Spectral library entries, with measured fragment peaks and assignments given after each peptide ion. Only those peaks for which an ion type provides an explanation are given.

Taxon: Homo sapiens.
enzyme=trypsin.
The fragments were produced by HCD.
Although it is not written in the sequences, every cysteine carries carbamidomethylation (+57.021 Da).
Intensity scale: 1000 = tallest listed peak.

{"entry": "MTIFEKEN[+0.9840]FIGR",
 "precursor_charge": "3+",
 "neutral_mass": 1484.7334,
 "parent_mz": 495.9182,
 "mz": [120.081, 175.118, 187.144, 197.129, 205.100, 215.085, 215.113, 215.138, 232.139, 233.095, 233.164, 240.133, 249.123, 258.145, 261.158, 277.117, 328.167, 345.223, 373.173, 390.202, 424.220, 432.731, 488.249, 492.291, 534.256, 561.785, 570.788, 590.294, 607.319, 627.329, 677.855, 718.346, 736.361, 864.451, 975.489, 993.498],
 "intensity": [339, 116, 325, 31, 359, 250, 60, 138, 231, 242, 280, 227, 170, 48, 148, 143, 49, 230, 53, 21, 67, 263, 134, 1000, 71, 25, 326, 30, 552, 169, 120, 81, 521, 263, 52, 147],
 "ion": ["immonium F", "y1", "int TI-CO", "int TI-H2O", "a2", "b2-H2O", "y2-NH3", "int TI", "y2", "b2", "int IF-CO", "int EK-H2O", "int FE-CO", "int EK", "int IF", "int FE", "b3-H2O", "y3", "int KEN[+0.9840]", "int IFE", "y7-NH3^2+", "y7^2+", "y8-H2O^2+", "y4", "int FEKE", "y9-H2O^2+", "y9^2+", "y5-NH3", "y5", "y10^2+", "y11^2+", "y6-H2O", "y6", "y7", "y8-H2O", "y8"]}
Confidence in the match: 0.99

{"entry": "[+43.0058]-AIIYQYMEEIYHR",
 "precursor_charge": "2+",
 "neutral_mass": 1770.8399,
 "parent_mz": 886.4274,
 "mz": [136.075, 158.092, 175.118, 199.179, 200.138, 227.174, 228.133, 249.158, 259.090, 264.133, 277.153, 292.127, 295.109, 295.150, 301.128, 312.176, 313.222, 341.216, 390.130, 405.211, 406.141, 424.151, 455.190, 458.211, 475.238, 504.278, 553.194, 588.322, 625.781, 699.355, 700.340, 716.316, 717.364, 795.398, 828.401, 846.405, 960.422, 977.445, 1122.503, 1123.483, 1140.507, 1250.553, 1251.541, 1268.565, 1413.617, 1414.603, 1431.627, 1544.712],
 "intensity": [167, 23, 235, 45, 214, 42, 1000, 100, 18, 28, 60, 189, 17, 57, 33, 116, 70, 525, 30, 73, 17, 18, 46, 60, 195, 82, 27, 150, 39, 23, 18, 17, 162, 29, 23, 197, 19, 357, 19, 31, 524, 60, 160, 374, 22, 54, 624, 141],
 "ion": ["immonium Y", "y1-NH3", "y1", "int II-CO", "a2", "int II", "b2", "int IY-CO", "int EE", "int YQ-CO", "int IY", "int YQ", "int YM", "y2-NH3", "int YH", "y2", "a3", "b3", "int MEE", "int IYQ", "int YME-H2O", "int YME", "int YQY", "y3-NH3", "y3", "b4", "int YMEE", "y4", "y9-H2O^2+", "y5-H2O", "y5-NH3", "y10^2+", "y5", "b6", "y6-H2O", "y6", "y7-NH3", "y7", "y8-H2O", "y8-NH3", "y8", "y9-H2O", "y9-NH3", "y9", "y10-H2O", "y10-NH3", "y10", "y11"]}
Confidence in the match: 0.99

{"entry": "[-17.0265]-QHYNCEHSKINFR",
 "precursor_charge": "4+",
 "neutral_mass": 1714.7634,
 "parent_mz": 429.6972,
 "mz": [120.080, 133.042, 136.075, 158.092, 175.118, 198.123, 216.133, 221.102, 225.097, 249.097, 267.108, 275.080, 278.113, 301.170, 305.160, 322.186, 335.181, 353.191, 382.722, 384.165, 401.938, 412.160, 419.202, 427.137, 436.228, 442.246, 451.251, 476.669, 498.208, 506.767, 520.184, 526.202, 549.312, 595.787, 644.297, 652.809, 658.235, 677.406, 686.232, 747.413, 764.438, 815.275, 901.496],
 "intensity": [46, 105, 550, 39, 239, 35, 77, 830, 86, 1000, 54, 35, 42, 42, 58, 374, 30, 34, 55, 48, 46, 165, 114, 34, 571, 93, 163, 32, 58, 52, 38, 189, 304, 93, 62, 103, 37, 158, 53, 30, 274, 32, 52],
 "ion": ["immonium F", "immonium C(cam)", "immonium Y", "y1-NH3", "y1", "int SK-H2O", "int SK", "a2", "int HS", "b2", "int EH", "int NC", "int YN", "y7^3+", "y2-NH3", "y2", "int HSK-H2O", "int HSK", "y6^2+", "a3", "y12^4+", "b3", "y3-NH3", "int CEH", "y3", "y7-H2O^2+", "y7^2+", "b7^2+", "a4", "y8-H2O^2+", "b8^2+", "b4", "y4", "y9^2+", "y10-NH3^2+", "y10^2+", "a5", "y5", "b5", "y6-NH3", "y6", "b6", "y7"]}
Confidence in the match: 0.99

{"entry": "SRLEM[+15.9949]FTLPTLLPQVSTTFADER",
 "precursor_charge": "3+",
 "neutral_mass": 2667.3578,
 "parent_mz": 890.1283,
 "mz": [101.071, 102.055, 104.053, 120.081, 171.112, 175.118, 181.097, 198.124, 199.107, 215.139, 226.118, 243.134, 294.180, 304.161, 312.191, 325.186, 432.208, 488.749, 617.288, 625.802, 637.292, 644.333, 738.339, 839.380, 926.420, 994.498, 1025.493, 1153.555, 1174.580, 1250.599, 1390.776, 1418.774],
 "intensity": [116, 59, 45, 282, 57, 211, 267, 60, 105, 46, 560, 41, 152, 386, 118, 155, 42, 44, 63, 378, 46, 113, 64, 112, 403, 354, 301, 59, 125, 1000, 74, 320],
 "ion": ["immonium Q", "immonium E", "immonium M", "immonium F", "int PT-CO", "y1", "int PT-H2O", "int PQ-CO", "int PT", "int TL", "int PQ", "int LE", "int TLP-H2O", "y2", "int TLP", "int PQV", "b7-H2O^2+", "b8-H2O^2+", "y11-NH3^2+", "y11^2+", "y5", "b11-H2O^2+", "y6", "y7", "y8", "b8", "y9", "y10", "b10-H2O", "y11", "a12", "b12"]}
Confidence in the match: 0.99

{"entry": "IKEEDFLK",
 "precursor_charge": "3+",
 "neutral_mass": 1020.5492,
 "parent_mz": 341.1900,
 "mz": [120.081, 129.102, 130.086, 147.113, 204.136, 233.164, 235.107, 240.134, 242.186, 258.145, 260.197, 261.159, 263.102, 356.109, 371.230, 374.120, 387.187, 392.144, 407.265, 445.735, 446.227, 454.739, 500.271, 502.215, 521.187, 522.292, 615.300, 651.335, 734.375, 744.354, 762.366, 780.376],
 "intensity": [550, 1000, 479, 669, 36, 89, 61, 110, 110, 63, 397, 42, 61, 96, 41, 80, 57, 54, 333, 107, 489, 573, 38, 211, 33, 147, 104, 194, 60, 84, 267, 371],
 "ion": ["immonium F", "y1-H2O", "y1-NH3", "y1", "y3^2+", "int FL-CO", "int DF-CO", "int KE-H2O", "b2", "int KE", "y2", "int FL", "int DF", "int EED-H2O", "b3", "int EED", "int KEE", "int EDF", "y3", "y7-H2O^2+", "y7-NH3^2+", "y7^2+", "b4", "int KEED", "int EEDF", "y4", "b5", "y5", "a6", "b6-H2O", "b6", "y6"]}
Confidence in the match: 0.99